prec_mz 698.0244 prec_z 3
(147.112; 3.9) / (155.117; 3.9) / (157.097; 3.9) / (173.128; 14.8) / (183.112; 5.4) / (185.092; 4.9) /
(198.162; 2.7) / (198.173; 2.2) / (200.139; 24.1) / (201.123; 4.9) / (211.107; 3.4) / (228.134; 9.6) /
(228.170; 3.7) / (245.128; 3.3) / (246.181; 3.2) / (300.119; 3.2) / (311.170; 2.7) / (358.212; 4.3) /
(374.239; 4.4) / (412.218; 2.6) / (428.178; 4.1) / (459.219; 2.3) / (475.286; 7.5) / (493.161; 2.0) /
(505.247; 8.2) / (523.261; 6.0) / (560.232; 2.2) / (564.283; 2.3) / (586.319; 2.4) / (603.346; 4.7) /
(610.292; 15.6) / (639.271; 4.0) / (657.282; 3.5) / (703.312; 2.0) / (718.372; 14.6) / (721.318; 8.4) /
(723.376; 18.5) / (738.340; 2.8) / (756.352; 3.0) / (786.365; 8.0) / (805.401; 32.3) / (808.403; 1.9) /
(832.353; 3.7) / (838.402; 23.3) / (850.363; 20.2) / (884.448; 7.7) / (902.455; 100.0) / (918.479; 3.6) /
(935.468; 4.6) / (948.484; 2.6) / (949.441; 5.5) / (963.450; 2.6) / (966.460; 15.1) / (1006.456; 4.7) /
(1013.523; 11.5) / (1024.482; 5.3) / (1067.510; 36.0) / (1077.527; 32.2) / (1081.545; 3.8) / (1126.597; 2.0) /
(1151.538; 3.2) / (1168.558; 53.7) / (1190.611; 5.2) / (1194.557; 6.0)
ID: VKPFLM[Oxidation]SEEIPSDQTGAVK
Estimated probability: 99%
Molecular formula: C92H150N22O31S
Theoretical neutral mass: 2091.0558 Da
Backbone bonds with an ion: 11 of 18
Stretches of unproven order: V1-K2, P3-E8, G16-A17
Fragment annotation: y1 at 147.11; b4-NH3++ at 228.13; b2 at 228.17; y2 at 246.18; internal-PSD at 300.12; internal-PFL at 358.21; y4 at 374.24; internal-PSDQ at 428.18; y5 at 475.29; internal-M[Oxidation]SEE at 493.16; internal-PFLM[Oxidation] at 505.25; y11-NH3++ at 564.28; y6-NH3 at 586.32; y6 at 603.35; y7 at 718.37; internal-PFLM[Oxidation]SE at 721.32; y8 at 805.40; y9-H2O at 884.45; y9 at 902.46; b8 at 948.48; b9-CH4SO at 1013.52; b9 at 1077.53; b10 at 1190.61

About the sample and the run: The sample derives from Schistosoma mansoni. Recorded for this sample: material: esophageal fragment of adult worm; time: adult, 45 days after mouse infection. Digestion protease: trypsin. The experiment used Q Exactive HF as its mass spectrometer.